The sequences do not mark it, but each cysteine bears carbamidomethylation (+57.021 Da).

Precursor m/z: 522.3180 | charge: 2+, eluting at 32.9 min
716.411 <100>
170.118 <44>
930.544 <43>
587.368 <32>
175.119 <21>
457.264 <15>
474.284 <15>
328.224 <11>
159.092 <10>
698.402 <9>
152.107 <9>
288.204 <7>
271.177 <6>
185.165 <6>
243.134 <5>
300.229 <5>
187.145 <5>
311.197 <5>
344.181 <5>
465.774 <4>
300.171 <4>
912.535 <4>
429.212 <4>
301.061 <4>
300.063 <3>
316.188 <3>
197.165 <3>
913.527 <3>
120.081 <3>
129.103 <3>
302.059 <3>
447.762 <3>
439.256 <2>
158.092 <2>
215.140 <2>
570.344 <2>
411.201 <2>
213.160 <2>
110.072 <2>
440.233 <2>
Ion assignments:
175.119: y1
288.204: y2
474.284: y3
587.368: y4
716.411: y5
930.544: y6
465.774: y6(2+)
328.224: b2
457.264: b3
158.092: y1-NH3
271.177: y2-NH3
698.402: y5-H2O
912.535: y6-H2O
311.197: b2-NH3
439.256: b3-H2O
300.229: a2
215.140: int EL-CO
243.134: int EL
300.171: int LW
316.188: int K[hydroxyisobutyryl]E-CO
344.181: int K[hydroxyisobutyryl]E
411.201: int ELW-H2O
429.212: int ELW
159.092: imm W
Sequence: LK[hydroxyisobutyryl]ELWLR [0.90]
PTMs: hydroxyisobutyrylation on K2; Elemental formula: C50H82N12O12; Cleavages seen: 6 of 6; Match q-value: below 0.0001; Protein: Leucine-rich repeat-containing protein 4C (Lrrc4c, Q8C031); Protein's organism: Mus musculus; Measured neutral mass: 1042.621 Da

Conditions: Source species: Mus musculus. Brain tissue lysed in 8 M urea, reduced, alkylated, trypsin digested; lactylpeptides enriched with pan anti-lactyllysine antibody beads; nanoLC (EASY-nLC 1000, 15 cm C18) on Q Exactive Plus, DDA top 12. The protein sample was treated with trypsin for digestion. Instrument used: Q Exactive Plus. Fragmentation used: HCD.